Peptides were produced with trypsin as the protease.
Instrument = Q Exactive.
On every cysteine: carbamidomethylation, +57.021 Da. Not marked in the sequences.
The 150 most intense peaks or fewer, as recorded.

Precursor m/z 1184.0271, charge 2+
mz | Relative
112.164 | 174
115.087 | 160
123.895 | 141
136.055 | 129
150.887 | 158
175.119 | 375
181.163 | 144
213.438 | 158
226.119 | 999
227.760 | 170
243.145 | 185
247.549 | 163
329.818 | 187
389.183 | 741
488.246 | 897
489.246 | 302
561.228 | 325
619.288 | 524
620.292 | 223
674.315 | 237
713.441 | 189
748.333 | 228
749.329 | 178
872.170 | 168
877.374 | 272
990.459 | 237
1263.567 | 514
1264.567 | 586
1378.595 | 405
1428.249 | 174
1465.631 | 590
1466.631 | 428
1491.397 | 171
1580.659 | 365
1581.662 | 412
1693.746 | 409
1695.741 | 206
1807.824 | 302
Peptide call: GDPQYLLDSN[Deamidated]SWIEEMPSER, 98%
Formula: C102H151N25O38S; Share of listed intensity explained: 74%; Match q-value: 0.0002; Observed mass: 2366.040 Da; Order taken from the database: G1-Y5, S11-W12, P17-E19
Identified fragments: 175.119 -> y(1), 226.119 -> internal PQ, 389.183 -> internal PQY, 488.246 -> y(4), 489.246 -> y(4) M+1, 561.228 -> b(5), 619.288 -> y(5), 620.292 -> y(5) M+1, 674.315 -> b(6), 748.333 -> y(6), 877.374 -> y(7), 990.459 -> y(8), 1263.567 -> y(10), 1264.567 -> y(10) M+1, 1378.595 -> y(11), 1465.631 -> y(12), 1466.631 -> y(12) M+1, 1580.659 -> y(13), 1581.662 -> y(13) M+1, 1693.746 -> y(14)